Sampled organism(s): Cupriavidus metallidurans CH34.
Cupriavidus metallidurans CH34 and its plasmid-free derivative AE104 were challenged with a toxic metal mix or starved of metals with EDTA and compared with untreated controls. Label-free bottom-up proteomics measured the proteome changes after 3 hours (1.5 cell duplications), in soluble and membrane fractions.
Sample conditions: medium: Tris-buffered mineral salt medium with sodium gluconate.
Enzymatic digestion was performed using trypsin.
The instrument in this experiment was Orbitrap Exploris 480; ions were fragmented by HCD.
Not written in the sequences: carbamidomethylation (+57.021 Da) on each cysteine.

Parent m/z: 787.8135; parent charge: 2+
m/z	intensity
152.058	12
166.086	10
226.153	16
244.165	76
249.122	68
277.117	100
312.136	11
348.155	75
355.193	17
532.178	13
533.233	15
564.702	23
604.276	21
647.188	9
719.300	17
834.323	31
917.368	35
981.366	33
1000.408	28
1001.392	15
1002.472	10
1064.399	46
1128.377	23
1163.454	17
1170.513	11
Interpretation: FEAVM(+15.99)M(+15.99)DDACEPK (0.99)
Molecular formula: C64H99N15O25S3
Calculated mass: 1573.6099 Da
Precursor error: +1.6 ppm
Share of listed intensity explained: 78%
Cleavages seen: 9 of 12
From protein: Leucine/isoleucine/valine transporter subunit, periplasmic-binding component of ABC superfamily (livK1, Q1LKG9)
Position in protein: 72-84
Taxon: Cupriavidus metallidurans
Measured neutral mass: 1573.612 Da
Stretches of unproven order: F1-E2, C10-E11, P12-K13
Explained peaks: 244.165 -> y2 | 533.233 -> y4 | 604.276 -> y5 | 719.300 -> y6 | 834.323 -> y7 | 981.366 -> y8 | 564.702 -> y9++ | 277.117 -> b2 | 348.155 -> b3 | 226.153 -> y2-H2O | 355.193 -> y3-H2O | 917.368 -> y8-CH4SO | 1064.399 -> y9-CH4SO | 249.122 -> a2